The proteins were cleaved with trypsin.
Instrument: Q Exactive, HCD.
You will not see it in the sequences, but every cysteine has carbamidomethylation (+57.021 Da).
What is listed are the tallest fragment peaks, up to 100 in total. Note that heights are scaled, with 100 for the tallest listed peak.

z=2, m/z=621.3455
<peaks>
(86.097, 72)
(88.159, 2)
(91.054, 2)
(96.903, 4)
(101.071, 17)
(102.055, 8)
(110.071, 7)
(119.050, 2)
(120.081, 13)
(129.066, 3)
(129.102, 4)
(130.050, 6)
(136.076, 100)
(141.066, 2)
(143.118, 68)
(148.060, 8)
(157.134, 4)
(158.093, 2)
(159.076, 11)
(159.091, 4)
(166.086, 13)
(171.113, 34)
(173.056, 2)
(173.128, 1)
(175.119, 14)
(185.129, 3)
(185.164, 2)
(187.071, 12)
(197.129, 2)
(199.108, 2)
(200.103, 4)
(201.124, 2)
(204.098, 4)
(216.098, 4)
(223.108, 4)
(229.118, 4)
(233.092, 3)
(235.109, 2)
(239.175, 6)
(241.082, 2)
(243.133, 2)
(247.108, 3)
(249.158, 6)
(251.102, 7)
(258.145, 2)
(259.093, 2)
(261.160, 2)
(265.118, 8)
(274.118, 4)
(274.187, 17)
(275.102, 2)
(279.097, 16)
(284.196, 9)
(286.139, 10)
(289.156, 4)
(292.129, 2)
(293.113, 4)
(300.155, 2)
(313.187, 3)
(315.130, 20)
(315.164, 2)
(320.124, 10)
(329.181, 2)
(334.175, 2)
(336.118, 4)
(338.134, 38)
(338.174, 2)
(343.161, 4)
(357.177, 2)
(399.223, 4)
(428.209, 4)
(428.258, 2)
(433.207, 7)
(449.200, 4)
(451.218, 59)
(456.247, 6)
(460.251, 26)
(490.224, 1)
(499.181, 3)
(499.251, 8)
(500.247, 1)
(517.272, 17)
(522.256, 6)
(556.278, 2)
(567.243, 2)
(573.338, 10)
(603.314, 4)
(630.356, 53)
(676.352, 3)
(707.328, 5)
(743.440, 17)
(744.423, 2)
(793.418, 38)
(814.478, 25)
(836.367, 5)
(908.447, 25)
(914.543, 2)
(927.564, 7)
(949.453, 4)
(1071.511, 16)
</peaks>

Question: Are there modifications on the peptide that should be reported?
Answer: No modification to report.

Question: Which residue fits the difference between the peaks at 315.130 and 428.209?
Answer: The residue matching the gap of 113.079 is leucine or isoleucine (L/I), residue mass 113.084.

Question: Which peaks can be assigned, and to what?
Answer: 175.12 = y1 +R; 517.27 = y5; 630.36 = y6 +I; 743.44 = y7 +I; 814.48 = y8 +A; 927.56 = y9 +I; 187.07 = b2 +DA; 315.13 = b3 +Q; 428.21 = b4 +I; 499.25 = b5 +A; 158.09 = y1-NH3; 500.25 = y5-NH3; 159.08 = a2; 313.19 = internal AQI; 343.16 = internal PSAS; 86.10 = imm. L/I; 101.07 = imm. Q

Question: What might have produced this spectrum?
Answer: DAQIAIIPSASR
Confidence in the match: very high
Runners-up: n/a

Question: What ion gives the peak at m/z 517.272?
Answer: m/z 517.272 = y5; the last 5 residues (PSASR), charge 1+.

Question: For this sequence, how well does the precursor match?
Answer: Error in ppm: -0.9 (calculated m/z 621.3461).

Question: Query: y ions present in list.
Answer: y1, y5, y6, y7, y8 and y9.